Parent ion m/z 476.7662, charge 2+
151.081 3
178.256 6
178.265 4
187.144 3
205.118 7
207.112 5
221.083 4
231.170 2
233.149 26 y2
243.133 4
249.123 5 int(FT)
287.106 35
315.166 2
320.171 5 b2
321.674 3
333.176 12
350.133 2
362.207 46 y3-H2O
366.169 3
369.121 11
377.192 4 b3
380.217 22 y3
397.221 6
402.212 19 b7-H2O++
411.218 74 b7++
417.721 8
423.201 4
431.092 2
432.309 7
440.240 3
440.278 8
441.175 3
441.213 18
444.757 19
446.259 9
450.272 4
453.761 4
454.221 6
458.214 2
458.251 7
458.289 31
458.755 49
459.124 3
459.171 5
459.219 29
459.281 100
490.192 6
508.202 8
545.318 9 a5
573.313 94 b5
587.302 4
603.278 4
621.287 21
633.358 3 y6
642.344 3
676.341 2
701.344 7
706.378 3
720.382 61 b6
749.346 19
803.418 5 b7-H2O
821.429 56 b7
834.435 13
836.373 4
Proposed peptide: RYGPVFTI
Conf.: almost certain, 99%
PTMs: none; Precursor error: +0.0 ppm; Explained intensity: 45%; Bonds covered: 5 of 7; Order not fixed by the main ion series: R1-Y2, P4-V5
Probable co-eluting peptide: SFDSALQSV [z=2] - y2 at 205.12, y3 at 333.18, b3 at 350.13, y4 at 446.26, b5 at 508.20, b6 at 621.29, b7 at 749.35, b8 at 836.37

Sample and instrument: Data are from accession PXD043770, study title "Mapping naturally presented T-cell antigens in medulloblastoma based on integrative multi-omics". The sample was taken from Homo sapiens. Experimental condition: material: brain tumor tissue; clinical group: medulloblastoma; extract: HLA class I immunoprecipitation (W6/32). Digestion enzyme: none used. MS/MS on Orbitrap Fusion Lumos, fragmentation by CID.